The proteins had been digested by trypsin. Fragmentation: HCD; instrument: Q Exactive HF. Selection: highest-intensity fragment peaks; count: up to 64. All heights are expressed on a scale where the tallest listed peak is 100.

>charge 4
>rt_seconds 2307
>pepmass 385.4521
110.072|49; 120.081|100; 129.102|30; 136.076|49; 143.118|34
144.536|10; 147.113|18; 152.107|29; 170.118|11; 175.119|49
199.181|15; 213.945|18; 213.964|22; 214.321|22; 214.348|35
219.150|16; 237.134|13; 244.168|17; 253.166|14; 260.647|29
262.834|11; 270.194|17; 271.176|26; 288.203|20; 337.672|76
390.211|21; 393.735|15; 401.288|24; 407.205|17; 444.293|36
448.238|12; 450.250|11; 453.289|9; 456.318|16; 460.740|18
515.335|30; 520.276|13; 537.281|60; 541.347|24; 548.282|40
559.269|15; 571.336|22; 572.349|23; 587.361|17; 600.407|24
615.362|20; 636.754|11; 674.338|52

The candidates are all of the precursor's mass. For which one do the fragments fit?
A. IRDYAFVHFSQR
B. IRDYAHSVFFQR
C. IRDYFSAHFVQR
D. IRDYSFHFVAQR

Option A, IRDYAFVHFSQR.

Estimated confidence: near certain
Ions assigned: 175.119: y1 | 390.211: y3 | 537.281: y4 | 674.338: y5 | 337.672: y5(2+) | 460.740: y7(2+) | 270.194: b2 | 548.282: b4 | 253.166: b2-17 | 237.134: VH internal | 110.072: imm(H) | 120.081: imm(F) | 136.076: imm(Y)